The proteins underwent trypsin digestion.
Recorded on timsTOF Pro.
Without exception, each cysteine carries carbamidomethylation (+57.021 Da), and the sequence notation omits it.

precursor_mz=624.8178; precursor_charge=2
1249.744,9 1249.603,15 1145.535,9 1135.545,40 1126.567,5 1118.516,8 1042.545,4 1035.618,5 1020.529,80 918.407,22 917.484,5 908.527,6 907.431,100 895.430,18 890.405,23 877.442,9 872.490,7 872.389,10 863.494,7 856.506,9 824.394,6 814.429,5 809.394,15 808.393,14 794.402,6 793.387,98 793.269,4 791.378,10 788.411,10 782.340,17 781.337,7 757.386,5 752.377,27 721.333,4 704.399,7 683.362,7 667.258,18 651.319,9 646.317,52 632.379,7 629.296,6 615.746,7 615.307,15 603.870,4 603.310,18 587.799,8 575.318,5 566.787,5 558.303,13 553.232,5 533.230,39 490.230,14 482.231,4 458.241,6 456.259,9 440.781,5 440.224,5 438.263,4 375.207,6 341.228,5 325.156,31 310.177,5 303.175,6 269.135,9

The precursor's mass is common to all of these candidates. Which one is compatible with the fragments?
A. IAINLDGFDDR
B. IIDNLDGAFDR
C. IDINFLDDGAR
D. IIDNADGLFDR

Answer: C
Totals of matched b and y ions: 1 for A, 3 for B, 8 for C and 3 for D.

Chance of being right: 0.99
Assigned peaks: y3 at 303.175, int. INF at 375.207, int. DINF at 490.230, y5 at 533.230, a5 at 575.318, b5 at 603.310, y6-NH3 at 629.296, y6 at 646.317, y7 at 793.387, y8-NH3 at 890.405, y8 at 907.431, y9 at 1020.529, y10-NH3 at 1118.516, y10 at 1135.545